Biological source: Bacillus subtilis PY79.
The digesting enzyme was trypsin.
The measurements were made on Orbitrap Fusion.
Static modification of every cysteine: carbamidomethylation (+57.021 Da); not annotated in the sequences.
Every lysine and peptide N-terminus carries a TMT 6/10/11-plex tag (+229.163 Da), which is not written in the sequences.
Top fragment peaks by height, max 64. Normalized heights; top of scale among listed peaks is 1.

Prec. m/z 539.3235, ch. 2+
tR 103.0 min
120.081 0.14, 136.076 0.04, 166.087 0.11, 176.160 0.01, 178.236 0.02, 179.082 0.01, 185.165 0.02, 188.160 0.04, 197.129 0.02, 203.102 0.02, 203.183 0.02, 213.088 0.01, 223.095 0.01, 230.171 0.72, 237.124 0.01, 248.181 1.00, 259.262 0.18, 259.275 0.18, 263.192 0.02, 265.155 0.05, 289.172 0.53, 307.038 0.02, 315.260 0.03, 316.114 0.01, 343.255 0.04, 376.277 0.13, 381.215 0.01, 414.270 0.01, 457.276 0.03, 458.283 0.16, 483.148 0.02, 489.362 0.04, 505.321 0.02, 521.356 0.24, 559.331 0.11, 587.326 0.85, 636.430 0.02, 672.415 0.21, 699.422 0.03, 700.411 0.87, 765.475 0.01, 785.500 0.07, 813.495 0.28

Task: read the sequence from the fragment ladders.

Converting the precursor at m/z 539.3235 (2+) to neutral mass gives 1076.632 Da.

b ions, from the N-terminus, starting at a proton (1.007):
b1 343.255: +342.248 = L/I with the terminal +229.16
b2 458.283: +115.028 = D
b3 587.326: +129.043 = E
b4 700.411: +113.085 = L/I
b5 813.495: +113.084 = L/I
Remainder from the last b ion to MH+ minus water: 246.13 = tentatively F + V, order unknown

Reading, N- to C-terminus: LDELL<gap 246.13> (unresolved stretches are given as masses). L is written for L/I.

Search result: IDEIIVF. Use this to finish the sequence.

246.13 Da is VF, whose residues add up to 246.137.
Total: 1076.632 Da calculated, 1076.632 Da from the precursor.

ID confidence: 0.98
Peak labels: y1 +F at 166.087; y2 +V at 265.155; b1 +I at 343.255; b2 +D at 458.283; b3 +E at 587.326; b4 +I at 700.411; b5 +I at 813.495; a1 at 315.260; a3 at 559.331; a4 at 672.415; a5 at 785.500; imm. F at 120.081; intact tag at 230.171